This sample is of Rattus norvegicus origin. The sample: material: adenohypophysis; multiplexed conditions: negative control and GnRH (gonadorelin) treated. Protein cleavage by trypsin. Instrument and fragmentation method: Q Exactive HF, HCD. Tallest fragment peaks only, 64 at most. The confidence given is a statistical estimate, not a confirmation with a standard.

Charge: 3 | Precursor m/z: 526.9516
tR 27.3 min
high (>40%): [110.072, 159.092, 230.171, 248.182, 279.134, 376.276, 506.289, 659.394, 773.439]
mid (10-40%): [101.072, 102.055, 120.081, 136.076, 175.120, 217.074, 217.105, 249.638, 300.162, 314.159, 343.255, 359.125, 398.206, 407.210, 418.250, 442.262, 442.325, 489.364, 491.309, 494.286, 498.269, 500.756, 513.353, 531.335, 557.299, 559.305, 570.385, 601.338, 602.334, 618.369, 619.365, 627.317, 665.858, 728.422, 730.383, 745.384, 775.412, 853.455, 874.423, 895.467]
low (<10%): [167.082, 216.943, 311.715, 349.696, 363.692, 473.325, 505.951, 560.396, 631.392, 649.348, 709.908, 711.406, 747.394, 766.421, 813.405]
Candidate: (tmt)-MHEVSFQDK(tmt)
Reliability: 99%
PTMs: a TMT 6/10/11-plex tag on the N-terminus and a TMT 6/10/11-plex tag on K9 | Chemical formula: C64[13C]8H113N15[15N]2O20S | Calculated monoisotopic mass: 1577.8278 Da | Precursor mass error: +3.3 ppm | Matched intensity: 33% | Backbone bonds with an ion: 7 of 8 | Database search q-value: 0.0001 | Protein match: Kinesin heavy chain isoform 5C (Kif5c, P56536) | Taxon: Rattus norvegicus | Residues whose order the peaks leave open: M1-H2
Fragment assignments:
376.276 → y1+ +K(tmt)
491.309 → y2+ +D
619.365 → y3+ +Q
766.421 → y4+ +F
853.455 → y5+ +S
498.269 → b2+ +(tmt)-MH
249.638 → b2++
627.317 → b3+ +E
314.159 → b3++
363.692 → b4++ +V
813.405 → b5+ +S
407.210 → b5++
602.334 → y3-NH3+
398.206 → b5-H2O++
101.072 → Imm-Q
102.055 → Imm-E
110.072 → Imm-H
120.081 → Imm-F
230.171 → tag ion